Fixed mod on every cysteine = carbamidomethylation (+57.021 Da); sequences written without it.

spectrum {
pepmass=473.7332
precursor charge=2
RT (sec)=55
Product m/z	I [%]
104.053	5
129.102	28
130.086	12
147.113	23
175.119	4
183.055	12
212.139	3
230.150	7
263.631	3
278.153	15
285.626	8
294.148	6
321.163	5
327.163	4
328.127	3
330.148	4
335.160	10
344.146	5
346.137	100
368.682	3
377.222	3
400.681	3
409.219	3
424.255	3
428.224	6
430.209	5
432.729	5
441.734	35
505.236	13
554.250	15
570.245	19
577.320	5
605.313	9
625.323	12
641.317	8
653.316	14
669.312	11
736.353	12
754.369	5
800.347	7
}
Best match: M[Oxidation]REHVMK
Conf.: 0.85
Lower-ranked matches: none of these (0.15)
Chemical formula: C38H67N13O11S2; Matched intensity: 46%; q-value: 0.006; Order not fixed by the main ion series: M1-H4
Peak annotations: 104.05 -> M immonium, 129.10 -> y1-H2O, 130.09 -> y1-NH3, 147.11 -> y1, 278.15 -> y2, 285.63 -> b4++, 335.16 -> b5++, 377.22 -> y3, 400.68 -> b6++, 441.73 -> prec-CH4SO++, 570.25 -> b4, 605.31 -> b5-CH4SO, 641.32 -> a5, 669.31 -> b5, 736.35 -> b6-CH4SO, 800.35 -> b6

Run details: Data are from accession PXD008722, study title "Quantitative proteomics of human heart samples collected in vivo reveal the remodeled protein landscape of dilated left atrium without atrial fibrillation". The sample originates from Homo sapiens. Sample conditions: material: right atrium biopsy; clinical group: mitral valve regurgitation; fraction: 9. The digesting enzyme was trypsin. Instrument and fragmentation method: Q Exactive, HCD.